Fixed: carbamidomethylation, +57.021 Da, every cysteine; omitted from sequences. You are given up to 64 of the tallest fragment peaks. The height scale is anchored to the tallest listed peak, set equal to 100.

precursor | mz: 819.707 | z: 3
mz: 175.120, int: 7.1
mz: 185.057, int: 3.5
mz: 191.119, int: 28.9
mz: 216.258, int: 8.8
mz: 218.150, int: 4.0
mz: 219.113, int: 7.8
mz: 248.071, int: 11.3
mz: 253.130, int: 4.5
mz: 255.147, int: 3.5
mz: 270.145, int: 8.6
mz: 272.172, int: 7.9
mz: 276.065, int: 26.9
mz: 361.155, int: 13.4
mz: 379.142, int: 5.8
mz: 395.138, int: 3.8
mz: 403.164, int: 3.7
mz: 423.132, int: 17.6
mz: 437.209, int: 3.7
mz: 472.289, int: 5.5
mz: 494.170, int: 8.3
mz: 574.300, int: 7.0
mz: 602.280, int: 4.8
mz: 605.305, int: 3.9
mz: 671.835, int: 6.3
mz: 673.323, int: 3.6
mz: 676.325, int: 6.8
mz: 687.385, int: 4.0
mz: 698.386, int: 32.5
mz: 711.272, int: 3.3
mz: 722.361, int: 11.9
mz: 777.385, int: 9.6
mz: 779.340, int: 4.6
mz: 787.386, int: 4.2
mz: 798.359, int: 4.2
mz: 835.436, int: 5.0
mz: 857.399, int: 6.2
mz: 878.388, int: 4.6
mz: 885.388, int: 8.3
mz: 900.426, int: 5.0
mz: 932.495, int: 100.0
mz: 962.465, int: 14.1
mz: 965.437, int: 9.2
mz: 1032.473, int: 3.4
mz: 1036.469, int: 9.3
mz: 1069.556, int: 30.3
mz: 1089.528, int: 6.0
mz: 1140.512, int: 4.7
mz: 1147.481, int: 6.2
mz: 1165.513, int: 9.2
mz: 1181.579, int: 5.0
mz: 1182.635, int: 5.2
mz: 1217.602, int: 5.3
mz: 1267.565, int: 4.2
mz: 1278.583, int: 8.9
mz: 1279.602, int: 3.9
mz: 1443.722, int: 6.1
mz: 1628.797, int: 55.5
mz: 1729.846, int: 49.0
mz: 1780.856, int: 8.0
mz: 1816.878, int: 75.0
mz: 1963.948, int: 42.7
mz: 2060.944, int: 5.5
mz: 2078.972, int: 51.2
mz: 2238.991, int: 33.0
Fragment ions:
  175.120 y1
  272.172 y2
  472.289 y4
  698.386 y6
  835.436 y7
  932.495 y8
  1069.556 y9
  1182.635 y10
  671.835 y11 2+
  1443.722 y12
  722.361 y12 2+
  1628.797 y14
  1729.846 y15
  1816.878 y16
  1963.948 y17
  2078.972 y18
  2238.991 y19
  219.113 b2
  379.142 b3
  494.170 b4
  255.147 y2-NH3
  777.385 y13-H2O 2+
  900.426 y16-NH3 2+
  2060.944 y18-H2O
  191.119 a2
  248.071 internal CD-CO
  276.065 internal CD
  423.132 internal FCD
Hits:
1) AFCDFSTGQTCIHPHPESIPR [secure]
Bonds covered: 16 of 20; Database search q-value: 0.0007; Organism: Danio rerio; Measured neutral mass: 2456.099 Da

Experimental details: The sample was sourced from Danio rerio. Conditions of this sample: material: regenerating mandible tissue. Digested with trypsin. Instrument: Q Exactive HF. The peak lists were processed by MaxQuant, which moves fragments of known charge to their 1+ m/z.